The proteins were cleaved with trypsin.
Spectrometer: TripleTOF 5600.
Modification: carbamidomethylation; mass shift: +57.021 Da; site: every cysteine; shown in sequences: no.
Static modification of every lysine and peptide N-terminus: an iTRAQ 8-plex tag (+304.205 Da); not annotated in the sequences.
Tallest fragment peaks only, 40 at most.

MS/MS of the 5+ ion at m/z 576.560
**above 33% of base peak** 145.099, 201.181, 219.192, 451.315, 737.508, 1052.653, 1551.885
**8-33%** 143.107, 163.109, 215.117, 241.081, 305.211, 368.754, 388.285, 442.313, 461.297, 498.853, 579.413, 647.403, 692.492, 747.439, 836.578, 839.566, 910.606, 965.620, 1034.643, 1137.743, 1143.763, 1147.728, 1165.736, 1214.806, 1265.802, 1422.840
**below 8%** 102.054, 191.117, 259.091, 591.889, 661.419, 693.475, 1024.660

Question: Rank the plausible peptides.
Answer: KVESLQEEIAFLKK
Estimated confidence: 99%

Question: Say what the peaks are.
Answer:
immonium E 102.054
EE-H2O internal 241.081
EE internal 259.091
cleaved tag 305.211
y2^2+ 442.313
y1 451.315
y3^2+ 498.853
b6^2+ 647.403
b1 737.508
b2 836.578
b3 965.620
a4 1024.660
b4-H2O 1034.643
b4 1052.653
a5 1137.743
y4 1143.763
b5-H2O 1147.728
b5 1165.736
y5 1214.806
b7 1422.840
b8 1551.885

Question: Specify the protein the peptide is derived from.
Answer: Vimentin (Vim, P20152), residues 223 to 236.